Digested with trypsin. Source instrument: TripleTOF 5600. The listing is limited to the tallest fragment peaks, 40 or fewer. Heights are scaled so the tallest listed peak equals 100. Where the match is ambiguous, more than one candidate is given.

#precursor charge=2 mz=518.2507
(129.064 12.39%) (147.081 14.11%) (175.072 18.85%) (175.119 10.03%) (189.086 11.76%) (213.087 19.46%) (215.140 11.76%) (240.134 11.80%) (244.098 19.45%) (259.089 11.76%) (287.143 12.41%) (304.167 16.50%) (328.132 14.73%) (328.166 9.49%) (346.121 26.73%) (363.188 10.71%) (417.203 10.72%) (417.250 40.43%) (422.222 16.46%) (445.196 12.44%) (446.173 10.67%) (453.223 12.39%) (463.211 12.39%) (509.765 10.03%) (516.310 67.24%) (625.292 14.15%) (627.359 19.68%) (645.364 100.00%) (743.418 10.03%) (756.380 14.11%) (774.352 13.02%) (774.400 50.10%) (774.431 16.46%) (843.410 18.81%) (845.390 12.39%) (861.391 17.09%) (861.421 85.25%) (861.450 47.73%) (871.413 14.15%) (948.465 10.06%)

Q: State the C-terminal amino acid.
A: The residue is arginine (R).

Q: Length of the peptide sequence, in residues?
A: A total of 9 residues.

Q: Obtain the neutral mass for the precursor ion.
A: Neutral mass = 2 × (m/z − 1.00728) = 1034.487 Da.

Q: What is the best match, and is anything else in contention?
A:
1. SSSEEVLER: 99%

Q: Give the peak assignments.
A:
mz,ion
175.07,b2
175.12,y1
304.17,y2
417.25,y3
422.22,y7-H2O^2
445.20,int. SEEV
516.31,y4
645.36,y5
756.38,y6-H2O
774.40,y6
843.41,y7-H2O
861.39,b8
861.42,y7
948.47,y8

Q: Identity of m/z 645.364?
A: The peak at m/z 645.364 is the ion y5, which here means the last 5 residues (EVLER), charge 1+.

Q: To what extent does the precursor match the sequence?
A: The calculated m/z is 518.2513, so the error is -1.1 ppm.